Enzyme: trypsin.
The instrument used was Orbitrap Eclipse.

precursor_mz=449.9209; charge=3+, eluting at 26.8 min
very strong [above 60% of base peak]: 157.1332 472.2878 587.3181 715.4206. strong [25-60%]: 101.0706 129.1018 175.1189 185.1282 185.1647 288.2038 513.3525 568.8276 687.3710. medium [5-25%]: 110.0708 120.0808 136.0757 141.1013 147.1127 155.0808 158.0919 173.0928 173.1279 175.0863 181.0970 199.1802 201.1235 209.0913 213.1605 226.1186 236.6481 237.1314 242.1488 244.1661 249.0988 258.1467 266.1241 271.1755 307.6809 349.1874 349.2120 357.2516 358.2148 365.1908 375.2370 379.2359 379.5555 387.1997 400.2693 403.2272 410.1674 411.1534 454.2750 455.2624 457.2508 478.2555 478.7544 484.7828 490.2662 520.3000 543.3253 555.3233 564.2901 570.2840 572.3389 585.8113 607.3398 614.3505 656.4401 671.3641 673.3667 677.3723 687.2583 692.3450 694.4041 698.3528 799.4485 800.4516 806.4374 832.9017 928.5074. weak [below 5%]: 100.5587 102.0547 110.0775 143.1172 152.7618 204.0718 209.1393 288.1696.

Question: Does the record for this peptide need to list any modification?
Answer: None to report.

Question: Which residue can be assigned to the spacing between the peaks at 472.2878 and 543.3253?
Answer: The spacing of 71.0375 matches alanine (A), whose residue mass is 71.0371.

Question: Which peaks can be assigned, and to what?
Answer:
y1 175.1189
y2 288.2038
y3 375.2370
y4 472.2878
y4++ 236.6481
y5 543.3253
y8 799.4485
b2 185.1282
b7 677.3723
b12++ 587.3181
y1-NH3 158.0919
y2-NH3 271.1755
y4-H2O 454.2750
y4-NH3 455.2624
b10-H2O++ 478.2555
b10-NH3++ 478.7544
a2 157.1332
int SL-CO 173.1279
int SL 201.1235
int HQ 266.1241
int VHQ 365.1908
imm Q 101.0706
imm H 110.0708

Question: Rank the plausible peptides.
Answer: LAVHQGAQAPSLR
Probability: 99%

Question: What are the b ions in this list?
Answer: b2, b7 and b12.

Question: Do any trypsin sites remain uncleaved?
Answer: No, none.

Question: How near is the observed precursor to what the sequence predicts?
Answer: The expected m/z is 449.9212, making the error -0.7 ppm.